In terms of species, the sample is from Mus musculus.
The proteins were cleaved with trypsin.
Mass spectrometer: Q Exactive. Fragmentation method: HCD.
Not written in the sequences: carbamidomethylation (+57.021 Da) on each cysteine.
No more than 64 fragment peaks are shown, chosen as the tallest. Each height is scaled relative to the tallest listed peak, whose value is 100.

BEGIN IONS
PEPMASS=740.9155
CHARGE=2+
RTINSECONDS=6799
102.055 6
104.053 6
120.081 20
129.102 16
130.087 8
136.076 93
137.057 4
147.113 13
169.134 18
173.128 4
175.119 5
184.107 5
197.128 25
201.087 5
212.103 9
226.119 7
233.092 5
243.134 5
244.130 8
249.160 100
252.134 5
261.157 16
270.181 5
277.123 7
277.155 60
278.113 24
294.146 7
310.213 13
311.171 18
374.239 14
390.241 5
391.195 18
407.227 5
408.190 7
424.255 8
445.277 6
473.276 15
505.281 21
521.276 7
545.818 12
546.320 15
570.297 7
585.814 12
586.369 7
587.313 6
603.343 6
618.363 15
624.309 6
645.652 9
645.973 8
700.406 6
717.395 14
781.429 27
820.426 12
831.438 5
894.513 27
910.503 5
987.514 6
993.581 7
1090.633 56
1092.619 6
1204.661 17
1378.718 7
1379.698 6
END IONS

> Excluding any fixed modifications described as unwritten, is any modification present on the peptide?
Nope.

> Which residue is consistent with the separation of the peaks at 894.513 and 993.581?
A difference of 99.068 is observed; it matches valine (V), residue mass 99.068.

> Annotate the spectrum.
- y1 +K, 147.113
- y2 +N, 261.157
- y3 +L, 374.239
- y4 +M, 505.281
- y5 +I, 618.363
- y6 +Y, 781.429
- y7 +I, 894.513
- y8 +V, 993.581
- y9 +P, 1090.633
- y9(2+), 545.818
- b2 +IY, 277.155
- b3 +N, 391.195
- b5 +PV, 587.313
- b6 +I, 700.406
- y1-H2O, 129.102
- y1-NH3, 130.087
- y2-NH3, 244.130
- b5-NH3, 570.297
- a2, 249.160
- internal-PV-CO, 169.134
- internal-NP-CO, 184.107
- internal-PV, 197.128
- internal-NP, 212.103
- internal-YN, 278.113
- internal-PVI, 310.213
- internal-NPV, 311.171
- internal-IYI, 390.241
- internal-NPVI, 424.255
- internal-PVIY, 473.276
- internal-IYIM, 521.276
- internal-PVIYIM, 717.395
- Imm-M, 104.053
- Imm-Y, 136.076
- y9(2+)+i, 546.320

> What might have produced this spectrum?
IYNPVIYIMLNK
How sure: secure

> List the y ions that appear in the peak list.
y1, y2, y3, y4, y5, y6, y7, y8 and y9.